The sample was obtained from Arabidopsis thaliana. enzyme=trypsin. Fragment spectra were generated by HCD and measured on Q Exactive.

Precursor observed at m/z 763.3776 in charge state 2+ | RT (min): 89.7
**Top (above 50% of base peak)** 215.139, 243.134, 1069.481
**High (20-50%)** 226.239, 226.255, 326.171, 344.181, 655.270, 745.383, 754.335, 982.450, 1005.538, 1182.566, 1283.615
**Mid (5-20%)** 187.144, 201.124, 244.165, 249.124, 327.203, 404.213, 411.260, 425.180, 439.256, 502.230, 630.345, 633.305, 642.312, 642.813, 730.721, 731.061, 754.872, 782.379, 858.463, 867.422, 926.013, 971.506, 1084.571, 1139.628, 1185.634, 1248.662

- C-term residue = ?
  Lysine (K).

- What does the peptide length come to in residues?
  Length: 13 residues.

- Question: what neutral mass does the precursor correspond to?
  It is 1524.741 Da, since (m/z − 1.00728) × 2 gives that value.

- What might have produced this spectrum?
  1) LETLSDLVTET[+79.9663]PK: firm, 99%

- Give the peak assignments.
  y9 = 1069.48; b2 = 243.13; a2 = 215.14; y11 = 1283.62; y5 = 655.27; b3 = 344.18; y8 = 982.45; y6 = 754.34; b3-H2O = 326.17; y10 = 1182.57; y7 = 867.42; y9-H3PO4 = 971.51; y2 = 244.17; b4-H2O = 439.26; y11-H2O^2 = 633.31; y11-H3PO4 = 1185.63; y3 = 425.18; y3-H3PO4 = 327.20; y11^2+i = 642.81; y11^2 = 642.31; internal-LS = 201.12

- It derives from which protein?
  COP1-interacting protein-like protein (MNL12.14, F4K5Y5), residues 1065 to 1077 (other genes whose proteins hold it: 2).

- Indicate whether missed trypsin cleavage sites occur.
  Missed cleavages: none.

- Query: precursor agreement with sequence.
  The computed m/z is 763.3735; the error is therefore +5.4 ppm.